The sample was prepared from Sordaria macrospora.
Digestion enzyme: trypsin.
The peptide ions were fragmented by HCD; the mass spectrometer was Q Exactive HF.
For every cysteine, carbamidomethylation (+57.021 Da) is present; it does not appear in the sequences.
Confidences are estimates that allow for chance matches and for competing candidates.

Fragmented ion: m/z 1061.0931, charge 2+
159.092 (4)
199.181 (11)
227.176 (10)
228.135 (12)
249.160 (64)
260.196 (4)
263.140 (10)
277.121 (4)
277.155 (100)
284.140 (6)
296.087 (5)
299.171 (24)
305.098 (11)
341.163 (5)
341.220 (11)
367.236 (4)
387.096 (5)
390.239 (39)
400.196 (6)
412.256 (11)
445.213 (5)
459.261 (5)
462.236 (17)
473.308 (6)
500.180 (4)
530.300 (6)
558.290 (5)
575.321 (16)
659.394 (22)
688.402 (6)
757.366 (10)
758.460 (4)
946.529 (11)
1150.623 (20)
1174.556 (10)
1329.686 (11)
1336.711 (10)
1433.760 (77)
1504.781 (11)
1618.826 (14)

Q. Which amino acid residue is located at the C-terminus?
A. Lysine, written K.

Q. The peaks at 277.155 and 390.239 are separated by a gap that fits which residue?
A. Observed 113.084, residue mass 113.084, matched to leucine or isoleucine (L/I).

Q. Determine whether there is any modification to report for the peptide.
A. No, none to report.

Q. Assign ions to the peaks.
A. 260.20 = y_2+, 473.31 = y_4+, 659.39 = y_5+, 758.46 = y_6+, 946.53 = y_8+, 1150.62 = y_10+, 1336.71 = y_11+, 1433.76 = y_12+, 1504.78 = y_13+, 1618.83 = y_14+, 277.16 = b_2+, 390.24 = b_3+, 688.40 = b_6+, 249.16 = a_2+, 199.18 = LI-CO internal, 227.18 = LI internal, 228.14 = IN internal, 284.14 = PW internal, 299.17 = INA internal, 341.16 = PWG internal, 341.22 = LIN internal, 400.20 = VWN internal, 412.26 = LINA internal, 159.09 = Imm-W

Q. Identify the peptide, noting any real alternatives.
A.
#1 LYLINAPWGFSTVWNVIK	90%

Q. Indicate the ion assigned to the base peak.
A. m/z 277.155 is due to b_2+, that is, the first 2 residues (LY), charge 1+.